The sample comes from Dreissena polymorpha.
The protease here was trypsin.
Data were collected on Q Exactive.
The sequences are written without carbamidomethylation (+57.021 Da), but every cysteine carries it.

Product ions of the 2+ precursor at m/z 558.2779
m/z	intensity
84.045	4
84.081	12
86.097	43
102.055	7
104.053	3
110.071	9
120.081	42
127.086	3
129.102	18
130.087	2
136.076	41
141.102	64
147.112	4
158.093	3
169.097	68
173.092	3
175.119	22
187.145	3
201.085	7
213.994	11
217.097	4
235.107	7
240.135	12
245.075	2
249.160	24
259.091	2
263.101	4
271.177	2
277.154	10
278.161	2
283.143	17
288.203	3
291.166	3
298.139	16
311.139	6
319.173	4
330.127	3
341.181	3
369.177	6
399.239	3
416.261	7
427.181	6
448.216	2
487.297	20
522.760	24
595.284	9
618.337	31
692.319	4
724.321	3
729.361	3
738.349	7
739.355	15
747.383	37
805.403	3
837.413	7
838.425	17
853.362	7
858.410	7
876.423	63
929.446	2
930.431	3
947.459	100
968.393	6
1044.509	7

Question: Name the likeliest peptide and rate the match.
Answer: APAEEMAQLR
Posterior probability: 99%
Close rivals: none close

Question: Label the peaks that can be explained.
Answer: 84.045 = imm E-18, 86.097 = imm L/I, 102.055 = imm E, 104.053 = imm M, 141.102 = a2, 158.093 = y1-17, 169.097 = b2, 173.092 = internal AE-28, 175.119 = y1, 201.085 = internal AE, 240.135 = b3, 259.091 = internal EE, 271.177 = y2-17, 288.203 = y2, 298.139 = internal PAE, 330.127 = internal AEE, 341.181 = a4, 369.177 = b4, 399.239 = y3-17, 416.261 = y3, 427.181 = internal PAEE, 487.297 = y4, 522.760 = y9^2+, 618.337 = y5, 747.383 = y6, 858.410 = y7-18, 876.423 = y7, 929.446 = y8-18, 930.431 = y8-17, 947.459 = y8, 1044.509 = y9